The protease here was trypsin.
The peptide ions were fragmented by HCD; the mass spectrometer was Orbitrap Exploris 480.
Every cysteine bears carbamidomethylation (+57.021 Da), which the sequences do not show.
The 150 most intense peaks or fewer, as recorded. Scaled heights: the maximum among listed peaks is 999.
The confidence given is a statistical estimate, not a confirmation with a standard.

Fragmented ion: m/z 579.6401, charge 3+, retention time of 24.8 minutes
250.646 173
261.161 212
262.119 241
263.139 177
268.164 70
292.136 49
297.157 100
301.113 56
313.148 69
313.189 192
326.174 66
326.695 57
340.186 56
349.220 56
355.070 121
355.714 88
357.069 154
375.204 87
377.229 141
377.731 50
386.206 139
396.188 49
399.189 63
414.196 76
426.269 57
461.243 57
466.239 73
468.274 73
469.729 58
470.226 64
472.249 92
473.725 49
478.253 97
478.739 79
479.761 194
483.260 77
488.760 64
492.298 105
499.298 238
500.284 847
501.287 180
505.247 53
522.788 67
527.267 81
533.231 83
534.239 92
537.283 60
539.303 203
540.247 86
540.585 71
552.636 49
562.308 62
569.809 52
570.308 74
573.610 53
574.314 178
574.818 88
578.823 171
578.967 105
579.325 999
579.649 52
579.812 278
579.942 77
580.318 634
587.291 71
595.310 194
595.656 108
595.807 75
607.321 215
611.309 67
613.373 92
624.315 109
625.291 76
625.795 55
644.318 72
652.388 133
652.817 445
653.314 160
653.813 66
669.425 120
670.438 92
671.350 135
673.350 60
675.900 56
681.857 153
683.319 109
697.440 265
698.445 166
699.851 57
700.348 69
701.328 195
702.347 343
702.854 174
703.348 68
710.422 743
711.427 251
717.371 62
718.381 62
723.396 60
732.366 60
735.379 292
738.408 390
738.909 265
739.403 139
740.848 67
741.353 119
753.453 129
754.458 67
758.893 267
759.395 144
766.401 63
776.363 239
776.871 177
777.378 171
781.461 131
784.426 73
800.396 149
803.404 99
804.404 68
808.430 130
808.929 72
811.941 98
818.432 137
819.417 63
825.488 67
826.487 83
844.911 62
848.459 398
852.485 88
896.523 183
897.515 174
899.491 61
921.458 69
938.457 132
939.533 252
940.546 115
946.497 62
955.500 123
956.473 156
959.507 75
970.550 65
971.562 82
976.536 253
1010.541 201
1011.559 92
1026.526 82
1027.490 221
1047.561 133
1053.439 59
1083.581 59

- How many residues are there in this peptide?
  Length: 16 residues.

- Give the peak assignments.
  500.284 -> y4, 250.646 -> y4 2+, 613.373 -> y5 +L, 710.422 -> y6 +P, 355.714 -> y6 2+, 781.461 -> y7 +A, 852.485 -> y8 +A, 939.533 -> y9 +S, 574.314 -> y11 2+ +HA, 681.857 -> y13 2+ +SQ, 738.408 -> y14 2+ +L, 811.941 -> y15 2+ +F, 262.119 -> b2 +NF, 375.204 -> b3 +L, 956.473 -> b9, 478.739 -> b9 2+, 1027.490 -> b10 +A, 386.206 -> y3-NH3, 483.260 -> y4-NH3, 673.350 -> y13-NH3 2+, 938.457 -> b9-H2O, 469.729 -> b9-H2O 2+, 470.226 -> b9-NH3 2+, 505.247 -> b10-H2O 2+, 326.174 -> int(PLD), 466.239 -> int(LSQH), 501.287 -> y4 isotope, 574.818 -> y11 2+ isotope, 711.427 -> y6 isotope, 738.909 -> y14 2+ isotope

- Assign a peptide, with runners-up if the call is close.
  NFLSQHASAAPLPLDR
Reliability: 99%
Alternative assignments: none in contention

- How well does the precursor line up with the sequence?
  Taking 579.6408 as the calculated m/z, the error equals -1.2 ppm.

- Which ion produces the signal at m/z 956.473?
  The peak at m/z 956.473 belongs to b9, i.e. the first 9 residues (NFLSQHASA), charge 1+.

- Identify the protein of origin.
  Serine/threonine-protein kinase pkn2 (pkn2, P54736), residues 224 to 239 (not unique: other genes encoding it, 2).